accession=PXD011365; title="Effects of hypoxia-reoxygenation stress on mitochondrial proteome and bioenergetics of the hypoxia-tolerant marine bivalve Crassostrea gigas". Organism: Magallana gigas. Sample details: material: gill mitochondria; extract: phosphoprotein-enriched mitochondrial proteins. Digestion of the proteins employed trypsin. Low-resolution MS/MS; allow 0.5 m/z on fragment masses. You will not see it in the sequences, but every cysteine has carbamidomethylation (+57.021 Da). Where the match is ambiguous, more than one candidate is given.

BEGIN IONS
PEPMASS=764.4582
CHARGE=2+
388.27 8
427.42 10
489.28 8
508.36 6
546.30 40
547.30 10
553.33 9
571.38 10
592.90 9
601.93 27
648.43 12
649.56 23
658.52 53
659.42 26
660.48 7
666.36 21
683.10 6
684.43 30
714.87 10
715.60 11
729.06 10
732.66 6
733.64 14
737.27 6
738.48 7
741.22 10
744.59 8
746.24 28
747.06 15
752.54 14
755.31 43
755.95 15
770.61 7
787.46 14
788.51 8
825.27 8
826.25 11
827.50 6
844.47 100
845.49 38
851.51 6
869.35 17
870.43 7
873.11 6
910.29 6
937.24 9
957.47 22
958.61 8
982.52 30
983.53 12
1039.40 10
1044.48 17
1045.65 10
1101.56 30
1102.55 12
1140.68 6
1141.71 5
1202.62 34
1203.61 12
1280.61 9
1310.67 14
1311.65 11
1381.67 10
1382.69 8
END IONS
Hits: {"VLITGSLGQLGTGLAK": "confident"}
Modifications: none | Molecular formula: C68H122N18O21 | Calculated monoisotopic mass: 1526.9032 Da | Intensity explained: 70% | Residues the ladder does not order: G13-L14
Annotation:
| m/z | ion |
|---|---|
| 388.27 | y4 |
| 489.28 | y5 |
| 546.30 | y6 |
| 547.30 | y6 isotope |
| 553.33 | b6-H2O |
| 571.38 | b6 |
| 592.90 | y13-H2O^2+ |
| 601.93 | y13^2+ |
| 658.52 | y14^2+ |
| 666.36 | b7-H2O |
| 684.43 | b7 |
| 714.87 | y15^2+ |
| 755.31 | precursor-H2O^2+ |
| 787.46 | y8 |
| 788.51 | y8 isotope |
| 827.50 | y9-NH3 |
| 844.47 | y9 |
| 845.49 | y9 isotope |
| 851.51 | b9-H2O |
| 869.35 | b9 |
| 870.43 | b9 isotope |
| 957.47 | y10 |
| 958.61 | y10 isotope |
| 982.52 | b10 |
| 983.53 | b10 isotope |
| 1044.48 | y11 |
| 1045.65 | y11 isotope |
| 1101.56 | y12 |
| 1102.55 | y12 isotope |
| 1140.68 | b12 |
| 1202.62 | y13 |
| 1203.61 | y13 isotope |
| 1310.67 | b14 |
| 1311.65 | b14 isotope |
| 1381.67 | b15 |
| 1382.69 | b15 isotope |